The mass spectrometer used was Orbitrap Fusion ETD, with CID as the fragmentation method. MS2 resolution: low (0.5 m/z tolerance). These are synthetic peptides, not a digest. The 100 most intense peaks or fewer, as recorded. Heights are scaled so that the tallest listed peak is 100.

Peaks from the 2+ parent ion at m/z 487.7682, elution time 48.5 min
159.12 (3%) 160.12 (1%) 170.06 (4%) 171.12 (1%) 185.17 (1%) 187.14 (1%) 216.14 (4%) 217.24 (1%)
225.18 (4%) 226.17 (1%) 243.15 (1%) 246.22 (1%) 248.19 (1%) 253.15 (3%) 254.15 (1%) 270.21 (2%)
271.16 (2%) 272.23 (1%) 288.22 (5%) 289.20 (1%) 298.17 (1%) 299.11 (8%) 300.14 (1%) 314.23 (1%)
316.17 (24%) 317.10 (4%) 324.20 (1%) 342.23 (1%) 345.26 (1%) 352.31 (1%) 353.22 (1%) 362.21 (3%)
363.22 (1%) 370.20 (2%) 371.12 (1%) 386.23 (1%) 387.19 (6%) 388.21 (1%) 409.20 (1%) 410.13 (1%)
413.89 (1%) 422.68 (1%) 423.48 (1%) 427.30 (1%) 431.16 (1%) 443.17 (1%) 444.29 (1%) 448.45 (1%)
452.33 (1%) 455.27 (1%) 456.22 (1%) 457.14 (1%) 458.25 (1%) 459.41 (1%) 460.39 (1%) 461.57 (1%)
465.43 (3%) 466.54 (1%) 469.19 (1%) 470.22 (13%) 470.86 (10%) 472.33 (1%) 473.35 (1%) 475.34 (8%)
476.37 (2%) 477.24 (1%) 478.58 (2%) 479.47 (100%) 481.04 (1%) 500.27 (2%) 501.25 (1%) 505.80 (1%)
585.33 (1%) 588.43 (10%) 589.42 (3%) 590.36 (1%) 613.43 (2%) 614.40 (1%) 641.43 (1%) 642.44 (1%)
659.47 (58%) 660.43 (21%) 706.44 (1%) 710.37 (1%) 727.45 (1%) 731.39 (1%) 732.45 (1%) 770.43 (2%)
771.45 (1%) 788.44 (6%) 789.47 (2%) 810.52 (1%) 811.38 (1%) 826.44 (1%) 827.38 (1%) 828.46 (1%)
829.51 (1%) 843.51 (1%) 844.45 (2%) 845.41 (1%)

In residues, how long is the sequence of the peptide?
8 amino acid residues.

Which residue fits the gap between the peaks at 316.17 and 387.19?
The gap amounts to 71.02; the matching residue is alanine (A) at residue mass 71.04.

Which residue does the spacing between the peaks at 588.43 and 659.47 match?
Delta = 71.04; match: alanine (A) (residue mass 71.04).

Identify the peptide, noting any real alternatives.
WEALLNTK
Probability: 99%

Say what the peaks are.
[(362.21, "y3"), (475.34, "y4"), (588.43, "y5"), (659.47, "y6"), (788.44, "y7"), (316.17, "b2"), (387.19, "b3"), (500.27, "b4"), (299.11, "b2-NH3"), (288.22, "a2"), (363.22, "y3 isotope"), (388.21, "b3 isotope"), (476.37, "y4 isotope"), (501.25, "b4 isotope"), (589.42, "y5 isotope"), (660.43, "y6 isotope"), (789.47, "y7 isotope")]